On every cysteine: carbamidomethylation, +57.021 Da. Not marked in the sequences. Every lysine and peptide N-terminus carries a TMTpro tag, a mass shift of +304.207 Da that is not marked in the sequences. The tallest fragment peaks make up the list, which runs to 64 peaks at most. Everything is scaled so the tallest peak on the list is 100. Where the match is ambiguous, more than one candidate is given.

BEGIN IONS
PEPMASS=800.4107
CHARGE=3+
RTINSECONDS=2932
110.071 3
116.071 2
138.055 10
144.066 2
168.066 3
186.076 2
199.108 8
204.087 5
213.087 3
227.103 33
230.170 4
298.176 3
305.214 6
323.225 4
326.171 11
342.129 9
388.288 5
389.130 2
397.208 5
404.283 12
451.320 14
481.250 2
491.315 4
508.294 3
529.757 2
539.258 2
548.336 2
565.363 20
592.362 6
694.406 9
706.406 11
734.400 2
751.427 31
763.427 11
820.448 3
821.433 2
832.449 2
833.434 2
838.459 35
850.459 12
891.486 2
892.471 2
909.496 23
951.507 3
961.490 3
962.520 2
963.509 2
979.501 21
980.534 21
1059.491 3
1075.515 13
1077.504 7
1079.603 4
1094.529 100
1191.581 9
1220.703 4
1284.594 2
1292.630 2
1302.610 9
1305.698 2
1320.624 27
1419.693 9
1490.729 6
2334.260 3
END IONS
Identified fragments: {"y1": 451.320, "y2": 565.363, "y3": 694.406, "y4": 751.427, "y5": 838.459, "y6": 909.496, "y7": 980.534, "y8": 1079.603, "y10": 1305.698, "b1": 404.283, "b2": 491.315, "b3": 592.362, "b4": 706.406, "b5": 763.427, "b6": 850.459, "b7": 979.501, "b8": 1094.529, "b9": 1191.581, "b10": 1320.624, "b11": 1419.693, "b12": 1490.729, "y2-NH3": 548.336, "y4-NH3": 734.400, "y5-H2O": 820.448, "y5-NH3": 821.433, "y6-H2O": 891.486, "y6-NH3": 892.471, "y7-H2O": 962.520, "y7-NH3": 963.509, "b6-H2O": 832.449, "b6-NH3": 833.434, "b7-H2O": 961.490, "b8-NH3": 1077.504, "b10-H2O": 1302.610, "a7": 951.507, "a10": 1292.630, "int. PE-CO": 199.108, "int. DP": 213.087, "int. PE": 227.103, "int. PEV": 326.171, "int. EDP": 342.129, "int. GSED": 389.130, "int. PEVA": 397.208, "whole tag": 305.214}
Potential peptides:
- VSTNGSEDPEVAASGENK, 99%
PTMs: only the fixed ones
Precursor error: -0.3 ppm
Bonds covered: 17 of 17
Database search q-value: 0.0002
Source protein: E3 ubiquitin-protein ligase (Itch, A0A0G2K9T1)
Location: 175-192
Neutral mass: 2398.210 Da
Order not fixed by the main ion series: none

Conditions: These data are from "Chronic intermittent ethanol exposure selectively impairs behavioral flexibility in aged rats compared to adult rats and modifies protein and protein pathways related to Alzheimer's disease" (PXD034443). Sample source (organism): Rattus norvegicus. Sample conditions: material: hippocampus; time: young adult (8 weeks old at start); tmt mix: ethanol gavage and water gavage rats; fraction: 12. Protease: trypsin. Acquisition was done on Q Exactive HF.